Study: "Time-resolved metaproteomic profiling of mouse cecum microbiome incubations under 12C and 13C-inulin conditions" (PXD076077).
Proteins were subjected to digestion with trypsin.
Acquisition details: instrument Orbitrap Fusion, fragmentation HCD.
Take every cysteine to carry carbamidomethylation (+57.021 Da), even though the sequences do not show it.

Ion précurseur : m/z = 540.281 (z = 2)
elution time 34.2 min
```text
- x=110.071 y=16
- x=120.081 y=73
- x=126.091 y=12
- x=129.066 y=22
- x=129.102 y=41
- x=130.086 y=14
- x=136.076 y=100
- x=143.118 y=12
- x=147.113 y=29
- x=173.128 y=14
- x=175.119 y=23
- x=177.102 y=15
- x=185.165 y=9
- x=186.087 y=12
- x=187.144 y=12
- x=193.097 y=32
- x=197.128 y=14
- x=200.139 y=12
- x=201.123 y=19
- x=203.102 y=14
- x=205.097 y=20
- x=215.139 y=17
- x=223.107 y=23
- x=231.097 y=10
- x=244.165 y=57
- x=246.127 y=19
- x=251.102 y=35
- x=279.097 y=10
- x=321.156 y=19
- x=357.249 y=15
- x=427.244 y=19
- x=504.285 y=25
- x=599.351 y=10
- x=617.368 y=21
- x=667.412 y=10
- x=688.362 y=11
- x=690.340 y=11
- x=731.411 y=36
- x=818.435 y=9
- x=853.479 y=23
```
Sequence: AGGYNIM[+15.9949]LPK (near certain, 99%)
Mods: oxidation on M7 | Calculated mass: 1078.5481 Da | Cleavages seen: 8 of 9 | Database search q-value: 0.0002 | Neutral mass: 1078.547 Da | Order not shown by the fragments: A1-G2
Identified fragments: {"b2": 129.07, "y1-18": 129.10, "y1-17": 130.09, "imm. Y": 136.08, "y1": 147.11, "b3": 186.09, "y2": 244.17, "y3": 357.25, "y4": 504.29, "y5": 617.37, "y6-64": 667.41, "y6": 731.41}